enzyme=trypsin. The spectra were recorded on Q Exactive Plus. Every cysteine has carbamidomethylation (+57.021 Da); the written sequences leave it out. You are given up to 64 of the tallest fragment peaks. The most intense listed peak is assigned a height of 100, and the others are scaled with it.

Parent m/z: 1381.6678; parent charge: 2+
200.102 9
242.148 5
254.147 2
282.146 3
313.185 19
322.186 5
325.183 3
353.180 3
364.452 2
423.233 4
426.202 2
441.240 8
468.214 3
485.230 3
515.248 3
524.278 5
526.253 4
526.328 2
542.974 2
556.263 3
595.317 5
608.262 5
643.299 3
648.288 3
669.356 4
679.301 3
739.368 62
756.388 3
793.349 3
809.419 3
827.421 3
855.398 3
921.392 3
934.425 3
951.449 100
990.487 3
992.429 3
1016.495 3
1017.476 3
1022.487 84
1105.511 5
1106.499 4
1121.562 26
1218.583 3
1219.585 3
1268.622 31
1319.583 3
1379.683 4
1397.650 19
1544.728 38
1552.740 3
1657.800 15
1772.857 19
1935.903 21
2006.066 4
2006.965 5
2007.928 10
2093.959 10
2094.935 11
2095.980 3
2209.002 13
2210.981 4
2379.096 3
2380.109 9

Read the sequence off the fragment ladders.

The neutral mass is 2761.321 Da for the 2+ precursor at m/z 1381.6678.

y series | from C-terminus | start H2O + H+ (19.018):
y2 322.186: +303.168 = possibly F + R
y3 423.233: +101.047 = T
y4 524.278: +101.045 = T
y5 595.317: +71.039 = A
y7 739.368: +144.051 = possibly G + S
y9 951.449: +212.081 = possibly D + P
y10 1022.487: +71.038 = A
y11 1121.562: +99.075 = V
y12 1268.622: +147.060 = F
y13 1397.650: +129.028 = E
y14 1544.728: +147.078 = F
y15 1657.800: +113.072 = L/I
y17 1935.903: +278.103 = possibly D + Y, or F + M
y19 2093.959: +158.056 = possibly A + S, or G + T
y20 2209.002: +115.043 = D
y22 2379.096: +170.094 = possibly A + V, or G + L/I
Mass difference, last y ion to MH+: 383.23 = an open gap

b ladder from the N-terminus, baseline proton = 1.007:
b? 313.185: +312.178 = an open gap
b? 441.240: +128.055 = possibly Q, or A + G
b? 669.356: +228.116 = possibly D + L/I, or E + V
b? 756.388: +87.032 = S
b? 827.421: +71.033 = A
b? 990.487: +163.066 = Y
b? 1105.511: +115.024 = D
b? 1218.583: +113.072 = L/I

Between the cleavages of b 313.185 and y 2379.096, by the precursor mass: 71.05 = A
Between the cleavages of b 441.240 and y 2379.096, by the precursor mass: 57.00 = G
Between the cleavages of b 441.240 and y 2209.002, by the precursor mass: 113.09 = L/I

Reading, N- to C-terminus: [gap 312.178]AGLDSAYDLFEFVA[gap 212.081][gap 144.051]ATT[gap 303.168] (unresolved stretches are given as masses). Mass does not tell L from I, so L stands for either.

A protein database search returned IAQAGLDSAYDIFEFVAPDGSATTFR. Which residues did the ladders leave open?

312.178 Da is IAQ, whose residues add up to 312.180.
212.081 Da is PD, whose residues add up to 212.080.
144.051 Da is GS, whose residues add up to 144.053.
303.168 Da is FR, whose residues add up to 303.170.
Whole peptide: calculated 2761.324 Da, measured 2761.321.

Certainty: very strong
Ions assigned: {"y2": 322.186, "y3": 423.233, "y4": 524.278, "y5": 595.317, "y7": 739.368, "y9": 951.449, "y10": 1022.487, "y11": 1121.562, "y12": 1268.622, "y13": 1397.650, "y14": 1544.728, "y15": 1657.800, "y16": 1772.857, "y17": 1935.903, "y18": 2006.965, "y19": 2093.959, "y20": 2209.002, "y22": 2379.096, "b3": 313.185, "b5": 441.240, "b7": 669.356, "b8": 756.388, "b9": 827.421, "b10": 990.487, "b11": 1105.511, "b12": 1218.583, "y9-17": 934.425, "b9-18": 809.419, "internal-AQ": 200.102, "internal-AGL": 242.148, "b12 isotope": 1219.585}